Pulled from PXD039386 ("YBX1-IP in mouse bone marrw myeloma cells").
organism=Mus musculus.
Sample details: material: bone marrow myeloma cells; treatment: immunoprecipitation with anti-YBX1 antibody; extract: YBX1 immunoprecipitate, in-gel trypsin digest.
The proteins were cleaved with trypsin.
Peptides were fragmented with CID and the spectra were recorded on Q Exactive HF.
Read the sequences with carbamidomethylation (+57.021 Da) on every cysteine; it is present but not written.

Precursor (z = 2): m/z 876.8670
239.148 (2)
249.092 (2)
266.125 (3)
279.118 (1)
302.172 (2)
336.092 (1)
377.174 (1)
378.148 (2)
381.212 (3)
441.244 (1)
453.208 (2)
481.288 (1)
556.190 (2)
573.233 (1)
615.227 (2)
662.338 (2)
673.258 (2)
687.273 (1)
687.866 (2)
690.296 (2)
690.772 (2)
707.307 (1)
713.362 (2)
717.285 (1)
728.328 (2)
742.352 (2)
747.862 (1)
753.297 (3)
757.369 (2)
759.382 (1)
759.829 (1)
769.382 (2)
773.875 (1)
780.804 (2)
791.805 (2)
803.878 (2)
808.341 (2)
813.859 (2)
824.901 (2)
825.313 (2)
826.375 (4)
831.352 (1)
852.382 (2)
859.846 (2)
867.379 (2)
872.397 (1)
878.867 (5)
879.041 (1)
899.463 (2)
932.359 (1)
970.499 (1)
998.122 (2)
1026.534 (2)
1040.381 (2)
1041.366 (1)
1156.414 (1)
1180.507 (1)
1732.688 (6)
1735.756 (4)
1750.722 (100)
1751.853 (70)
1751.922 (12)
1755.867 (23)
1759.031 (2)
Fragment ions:
mz,ion
266.125,b2
381.212,y3
556.190,b4-NH3
573.233,b4
713.362,y6
717.285,b6
808.341,y13++
1040.381,b8
1180.507,y10
Proposed peptides:
1. HQFCSGCYNAFYAK: highly likely, 90%
Precursor error: +0.6 ppm
Bond coverage: 6 of 13
Neutral mass: 1751.719 Da
Residues whose order the peaks leave open: F3-C4, S5-G6, C7-Y8, N9-F11, Y12-K14